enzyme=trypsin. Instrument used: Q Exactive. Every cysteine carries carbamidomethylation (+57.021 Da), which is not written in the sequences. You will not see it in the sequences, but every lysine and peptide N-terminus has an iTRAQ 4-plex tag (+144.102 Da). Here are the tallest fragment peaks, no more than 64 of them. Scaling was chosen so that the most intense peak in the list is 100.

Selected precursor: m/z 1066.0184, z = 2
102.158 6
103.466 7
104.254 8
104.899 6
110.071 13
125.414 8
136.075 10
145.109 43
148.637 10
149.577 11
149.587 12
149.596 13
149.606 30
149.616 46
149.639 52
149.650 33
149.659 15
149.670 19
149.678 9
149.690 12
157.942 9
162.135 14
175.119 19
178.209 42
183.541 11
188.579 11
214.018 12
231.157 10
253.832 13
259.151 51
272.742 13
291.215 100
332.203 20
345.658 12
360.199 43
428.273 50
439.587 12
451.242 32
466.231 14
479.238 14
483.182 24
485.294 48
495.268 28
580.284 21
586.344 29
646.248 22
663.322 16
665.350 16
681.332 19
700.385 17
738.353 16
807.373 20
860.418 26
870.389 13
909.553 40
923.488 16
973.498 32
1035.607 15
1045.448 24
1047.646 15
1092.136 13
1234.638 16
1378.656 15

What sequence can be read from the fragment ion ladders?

The precursor ion at m/z 1066.0184 carries charge 2+, so its neutral mass is 2130.022 Da.

y series, reading in from the C-terminus, initial value water plus a proton (19.018):
y1 291.215: +272.197 = K(+144.10)
y2 428.273: +137.058 = H
y3 485.294: +57.021 = G
y4 586.344: +101.050 = T
y5 700.385: +114.041 = N
y6 860.418: +160.033 = C(+57.02)
y7 973.498: +113.080 = L/I
Remainder from the last y ion to MH+: 1157.53 = a gap, not read here

b ions: N-terminus first, starting mass one proton (1.007):
b1 259.151: +258.144 = N with the terminal +144.10
b2 360.199: +101.048 = T
b4 580.284: +220.085 = maybe G + Y; order not shown
b5 681.332: +101.048 = T
b6 738.353: +57.021 = G
b8 1045.448: +307.095 = maybe C(+57.02) + F; order not shown

Joining the ladders at b 1045.448 and y 973.498: 113.09 = L/I

What the steps support is NT{220.085}TG{307.095}LLCNTGHK; they leave the rest open. Each L may be isoleucine.

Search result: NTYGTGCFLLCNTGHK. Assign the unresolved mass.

220.085 Da is YG, whose residues add up to 220.085.
307.095 Da is C(cam)F, whose residues add up to 307.099.
The peptide's calculated mass is 2130.023 Da.

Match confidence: 0.99
Assigned peaks: immonium H 110.071, immonium Y 136.075, intact tag 145.109, a1 231.157, b1 259.151, y1 291.215, a2 332.203, b2 360.199, y2 428.273, y3 485.294, a3 495.268, b4 580.284, y4 586.344, b5-H2O 663.322, b5 681.332, y5 700.385, b6 738.353, y6 860.418, y7 973.498, b8 1045.448